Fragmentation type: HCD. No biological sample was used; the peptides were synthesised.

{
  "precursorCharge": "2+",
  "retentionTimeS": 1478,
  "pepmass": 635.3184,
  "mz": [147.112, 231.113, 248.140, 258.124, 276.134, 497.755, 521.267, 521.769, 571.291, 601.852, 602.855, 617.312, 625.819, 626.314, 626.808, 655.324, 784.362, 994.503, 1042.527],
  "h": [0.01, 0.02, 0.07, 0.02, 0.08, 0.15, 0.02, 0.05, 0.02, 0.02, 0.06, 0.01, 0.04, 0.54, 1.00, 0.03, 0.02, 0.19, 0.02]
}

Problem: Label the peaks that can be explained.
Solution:
| m/z | ion |
|---|---|
| 147.112 | y1 |
| 248.140 | a2 |
| 258.124 | b2-H2O |
| 276.134 | b2 |
| 497.755 | y8++ |
| 571.291 | y9++ |
| 626.314 | p-H2O++ |
| 626.808 | p-NH3++ |
| 655.324 | y5 |
| 784.362 | y6 |
| 994.503 | y8 |

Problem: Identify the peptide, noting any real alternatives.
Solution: {"QFPIEGKC(cam)YK": 0.99}

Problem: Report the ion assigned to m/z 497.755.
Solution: The annotation at m/z 497.755 is y8++, which stands for the last 8 residues (PIEGKCYK), charge 2+.

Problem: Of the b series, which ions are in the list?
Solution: b2.

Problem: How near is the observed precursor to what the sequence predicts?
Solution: With a calculated m/z of 635.3184, the error comes to -0.1 ppm.

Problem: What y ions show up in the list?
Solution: y1, y5, y6, y8 and y9.